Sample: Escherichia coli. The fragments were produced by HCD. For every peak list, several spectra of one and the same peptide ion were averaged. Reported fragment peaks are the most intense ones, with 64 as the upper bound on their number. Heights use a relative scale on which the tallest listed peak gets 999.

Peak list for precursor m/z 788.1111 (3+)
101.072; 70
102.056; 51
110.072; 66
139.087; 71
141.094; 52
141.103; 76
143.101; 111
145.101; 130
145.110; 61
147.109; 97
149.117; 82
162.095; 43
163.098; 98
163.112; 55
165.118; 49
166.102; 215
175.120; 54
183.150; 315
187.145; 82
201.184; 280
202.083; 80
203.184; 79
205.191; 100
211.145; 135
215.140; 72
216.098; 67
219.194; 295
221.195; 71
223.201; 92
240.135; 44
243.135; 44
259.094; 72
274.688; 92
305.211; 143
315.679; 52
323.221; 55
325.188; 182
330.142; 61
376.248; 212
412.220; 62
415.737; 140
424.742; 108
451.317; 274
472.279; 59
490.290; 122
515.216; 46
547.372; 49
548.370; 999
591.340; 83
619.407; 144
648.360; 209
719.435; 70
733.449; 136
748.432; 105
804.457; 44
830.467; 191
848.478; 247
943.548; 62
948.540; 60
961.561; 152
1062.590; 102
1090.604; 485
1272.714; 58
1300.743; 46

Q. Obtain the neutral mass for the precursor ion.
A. Computed: 2361.311 Da. Method: (m/z − 1.00728) × 3.

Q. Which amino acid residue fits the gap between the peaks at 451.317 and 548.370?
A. The gap amounts to 97.053; the matching residue is proline (P) at residue mass 97.053.

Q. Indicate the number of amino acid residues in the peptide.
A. It has 17 residues.

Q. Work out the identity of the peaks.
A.
y1 +K[iTRAQ8plex]	451.32
y2 +P	548.37
y2(2+)	274.69
y3 +A	619.41
y4 +N	733.45
y6 +SQ	948.54
y7 +N	1062.59
y9 +PI	1272.71
b1 +[iTRAQ8plex]-A	376.25
b2 +N	490.29
b3 +T	591.34
b4 +G	648.36
b6 +VT	848.48
b7 +L	961.56
b8 +E	1090.60
b10 +PI	1300.74
b2-H2O	472.28
b6-H2O	830.47
b7-H2O	943.55
internal PI-CO	183.15
internal TL-CO	187.15
internal NS	202.08
internal PI	211.15
internal TL	215.14
internal NT	216.10
internal LE	243.14
internal PIN	325.19
internal NSQ	330.14
internal PINS	412.22
immonium Q	101.07
immonium E	102.06
intact tag	305.21

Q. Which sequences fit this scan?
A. [iTRAQ8plex]-ANTGVTLEPINSQNAPK[iTRAQ8plex]
Confidence: 99%
Lower-ranked matches: none